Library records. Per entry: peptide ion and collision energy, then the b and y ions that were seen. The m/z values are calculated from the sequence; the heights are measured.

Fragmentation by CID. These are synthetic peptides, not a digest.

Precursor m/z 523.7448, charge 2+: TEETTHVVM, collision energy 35
150.058 <8>[y1] 231.098 <27>[b2] 243.131 <1>[y4++] 249.127 <14>[y2]
344.178 <1>[y6++] 348.195 <1>[y3] 350.151 <1>[b6++] 360.140 <6>[b3]
399.685 <18>[b7++] 408.700 <1>[y7++] 449.219 <73>[b8++] 461.188 <3>[b4]
473.221 <2>[y8++] 485.254 <4>[y4] 562.235 <1>[b5] 586.302 <4>[y5]
687.349 <12>[y6] 699.294 <5>[b6] 798.363 <47>[b7] 816.392 <50>[y7]
897.431 <100>[b8] 945.435 <1>[y8]

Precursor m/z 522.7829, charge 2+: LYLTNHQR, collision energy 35
175.119 <5>[y1] 277.155 <52>[b2] 303.178 <24>[y2] 328.167 <6>[y5++]
384.709 <100>[y6++] 390.239 <11>[b3] 440.236 <17>[y3] 466.241 <50>[y7++]
491.286 <7>[b4] 554.279 <29>[y4] 605.329 <2>[b5] 655.327 <78>[y5]
742.388 <18>[b6] 768.411 <85>[y6] 870.447 <6>[b7] 931.474 <3>[y7]

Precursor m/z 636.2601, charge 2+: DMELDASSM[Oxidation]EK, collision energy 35
247.075 <11>[b2] 276.155 <21>[y2] 299.131 <1>[y5++] 376.117 <25>[b3]
392.163 <56>[y7++] 423.191 <11>[y3] 489.201 <38>[b4] 510.223 <12>[y4]
513.226 <18>[y9++] 597.255 <25>[y5] 604.228 <100>[b5] 668.292 <21>[y6]
675.265 <18>[b6] 762.297 <17>[b7] 783.319 <46>[y7] 849.329 <5>[b8]
896.403 <33>[y8] 996.365 <15>[b9] 1025.446 <25>[y9] 1125.407 <15>[b10]

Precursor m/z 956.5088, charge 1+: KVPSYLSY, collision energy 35
269.113 <1>[y2] 325.223 <1>[b3] 382.197 <1>[y3] 412.255 <1>[b4]
545.261 <2>[y4] 575.319 <4>[b5] 632.293 <1>[y5] 688.403 <13>[b6]
729.345 <100>[y6] 775.435 <13>[b7] 828.414 <12>[y7]

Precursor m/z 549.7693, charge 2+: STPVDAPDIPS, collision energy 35
189.087 <1>[b2] 203.103 <18>[y2] 286.140 <1>[b3] 316.187 <2>[y3]
385.208 <8>[b4] 431.214 <1>[y4] 500.235 <11>[b5] 528.266 <100>[y5]
571.272 <63>[b6] 599.304 <19>[y6] 668.325 <1>[b7] 714.330 <12>[y7]
783.352 <2>[b8] 813.399 <1>[y8] 896.436 <43>[b9] 910.452 <2>[y9]
993.489 <1>[b10] 1011.499 <1>[y10]

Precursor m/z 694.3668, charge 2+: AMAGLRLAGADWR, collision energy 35
274.122 <1>[b3] 300.668 <1>[b6++] 331.143 <1>[b4] 338.164 <1>[y6++]
361.198 <70>[y2] 421.239 <1>[b9++] 444.228 <1>[b5] 456.758 <1>[b10++]
514.271 <1>[b11++] 529.299 <1>[y9++] 593.328 <1>[y11++] 600.329 <2>[b6]
604.284 <1>[y5] 607.311 <1>[b12++] 658.848 <1>[y12++] 675.321 <1>[y6]
713.413 <1>[b7] 784.450 <1>[b8] 788.405 <2>[y7] 841.471 <1>[b9]
912.508 <1>[b10] 944.506 <1>[y8] 1027.535 <100>[b11] 1057.590 <1>[y9]
1114.612 <1>[y10] 1185.649 <1>[y11] 1213.615 <1>[b12]

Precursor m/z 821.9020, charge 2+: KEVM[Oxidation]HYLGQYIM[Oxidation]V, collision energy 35
258.145 <2>[b2] 265.122 <12>[y2] 357.213 <4>[b3] 378.206 <9>[y3]
459.231 <2>[b7++] 504.249 <7>[b4] 541.269 <9>[y4] 551.771 <6>[b9++]
570.281 <3>[y9++] 633.303 <28>[b10++] 641.308 <11>[b5] 643.799 <3>[y10++]
669.328 <4>[y5] 689.845 <67>[b11++] 693.333 <3>[y11++] 726.349 <12>[y6]
757.855 <20>[y12++] 763.363 <100>[b12++] 804.371 <51>[b6] 839.433 <5>[y7]
917.455 <31>[b7] 974.476 <8>[b8] 1002.496 <10>[y8] 1102.535 <25>[b9]
1139.555 <10>[y9] 1265.598 <18>[b10] 1286.591 <4>[y10] 1378.682 <40>[b11]
1385.659 <3>[y11] 1514.702 <2>[y12]

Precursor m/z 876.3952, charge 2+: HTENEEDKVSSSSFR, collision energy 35
322.187 <1>[y2] 368.156 <3>[b3] 385.196 <2>[y7++] 409.219 <3>[y3]
482.199 <3>[b4] 496.251 <15>[y4] 541.741 <3>[b9++] 571.278 <11>[y10++]
583.283 <31>[y5] 585.257 <1>[b10++] 611.242 <21>[b5] 670.315 <40>[y6]
672.289 <10>[b12++] 692.821 <23>[y12++] 740.285 <11>[b6] 757.342 <6>[y13++]
769.384 <65>[y7] 789.339 <2>[b14++] 807.866 <26>[y14++] 855.312 <59>[b7]
897.479 <100>[y8] 983.406 <19>[b8] 1012.506 <29>[y9] 1082.475 <13>[b9]
1141.548 <20>[y10] 1256.539 <7>[b11] 1270.591 <11>[y11] 1384.634 <16>[y12]
1513.677 <25>[y13] 1614.724 <6>[y14]

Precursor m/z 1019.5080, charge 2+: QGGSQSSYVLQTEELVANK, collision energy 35
330.141 <3>[b4] 332.193 <23>[y3] 431.261 <17>[y4] 458.199 <3>[b5]
516.272 <8>[y9++] 544.345 <12>[y5] 545.231 <7>[b6] 622.348 <3>[y11++]
632.263 <6>[b7] 673.388 <15>[y6] 747.396 <1>[y13++] 795.327 <7>[b8]
802.430 <25>[y7] 854.941 <5>[y15++] 894.395 <20>[b9] 903.478 <48>[y8]
926.968 <5>[y17++] 955.479 <25>[y18++] 1007.479 <11>[b10] 1031.537 <31>[y9]
1135.538 <10>[b11] 1144.621 <100>[y10] 1236.585 <2>[b12] 1243.689 <49>[y11]
1365.628 <2>[b13] 1406.753 <34>[y12] 1493.785 <20>[y13] 1494.671 <26>[b14]
1580.817 <22>[y14] 1607.755 <8>[b15] 1706.823 <13>[b16] 1708.875 <9>[y15]
1777.860 <4>[b17] 1891.903 <3>[b18] 1909.950 <1>[y18]

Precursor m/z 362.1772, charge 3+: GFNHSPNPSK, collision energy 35
147.113 <1>[y1] 166.102 <6>[y3++] 205.097 <10>[b2] 223.124 <1>[y4++]
228.603 <1>[b4++] 234.145 <3>[y2] 271.650 <6>[y5++] 272.119 <6>[b5++]
315.166 <4>[y6++] 319.140 <2>[b3] 320.646 <9>[b6++] 331.198 <64>[y3]
377.667 <5>[b7++] 383.696 <5>[y7++] 426.193 <75>[b8++] 440.717 <100>[y8++]
445.241 <8>[y4] 456.199 <6>[b4] 469.709 <3>[b9++] 514.251 <1>[y9++]
542.293 <3>[y5] 543.231 <4>[b5] 629.325 <2>[y6] 640.284 <2>[b6]
754.327 <1>[b7]